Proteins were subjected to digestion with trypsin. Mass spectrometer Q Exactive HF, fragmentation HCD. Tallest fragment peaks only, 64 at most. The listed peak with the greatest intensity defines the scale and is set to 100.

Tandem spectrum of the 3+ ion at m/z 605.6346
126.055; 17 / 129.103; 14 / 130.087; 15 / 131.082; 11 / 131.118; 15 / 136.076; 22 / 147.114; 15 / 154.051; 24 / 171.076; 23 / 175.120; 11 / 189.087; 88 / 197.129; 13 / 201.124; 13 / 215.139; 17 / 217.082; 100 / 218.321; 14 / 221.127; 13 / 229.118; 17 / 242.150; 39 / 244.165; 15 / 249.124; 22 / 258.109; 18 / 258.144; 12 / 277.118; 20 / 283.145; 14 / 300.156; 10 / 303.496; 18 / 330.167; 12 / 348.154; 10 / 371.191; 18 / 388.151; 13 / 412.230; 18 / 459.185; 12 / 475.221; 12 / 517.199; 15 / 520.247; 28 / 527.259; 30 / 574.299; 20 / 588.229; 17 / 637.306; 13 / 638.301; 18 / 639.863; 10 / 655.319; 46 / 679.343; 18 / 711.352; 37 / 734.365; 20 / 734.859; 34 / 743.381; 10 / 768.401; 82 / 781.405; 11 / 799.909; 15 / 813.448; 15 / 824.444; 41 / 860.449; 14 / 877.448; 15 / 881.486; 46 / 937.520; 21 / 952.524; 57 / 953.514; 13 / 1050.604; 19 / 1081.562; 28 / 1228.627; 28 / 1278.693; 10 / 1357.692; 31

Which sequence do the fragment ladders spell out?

In neutral form, the 3+ precursor at m/z 605.6346 has a mass of 1813.882 Da.

We read the y series from the C-terminus, starting from water plus a proton (19.018):
y1 147.114: +128.096 = K
y3 412.230: +265.116 = a gap, perhaps H + Q
y4 527.259: +115.029 = D
y5 655.319: +128.060 = Q
y6 768.401: +113.082 = L/I
y7 881.486: +113.085 = L/I
y8 952.524: +71.038 = A
y9 1081.562: +129.038 = E
y10 1228.627: +147.065 = F
Interval from the last y ion to the full peptide (MH+): 586.26 = an open gap

Stepping through the b ions from the N-terminus, beginning from a proton (1.007):
b2 217.082: +216.075 = a gap, perhaps C + L/I, or D + T, or E + S
b3 330.167: +113.085 = L/I

Joining the ladders at b 330.167 and y 1228.627: 257.10 = a gap, perhaps A + W, or E + Q

From these steps alone: [216.075]L[257.10]FEALLQD[265.116]K. I and L are not distinguished.

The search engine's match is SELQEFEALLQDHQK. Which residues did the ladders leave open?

The gap of 216.075 is SE, calculated 216.075.
The gap of 257.10 is QE, calculated 257.101.
The gap of 265.116 is HQ, calculated 265.117.
Calculated mass 1813.885 Da; observed 1813.882 Da.

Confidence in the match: 0.99
Ion assignments:
y1 147.114
y3 412.230
y4 527.259
y5 655.319
y6 768.401
y7 881.486
y8 952.524
y9 1081.562
y10 1228.627
y11 1357.692
y11^2 679.343
y12^2 743.381
y13^2 799.909
b2 217.082
b3 330.167
y1-18 129.103
y1-17 130.087
y2-17 258.144
y5-18 637.306
y12-18^2 734.365
y12-17^2 734.859
a2 189.087
LQ internal 242.150
EF-28 internal 249.124
QE internal 258.109
EF internal 277.118
FEA internal 348.154
ELQ internal 371.191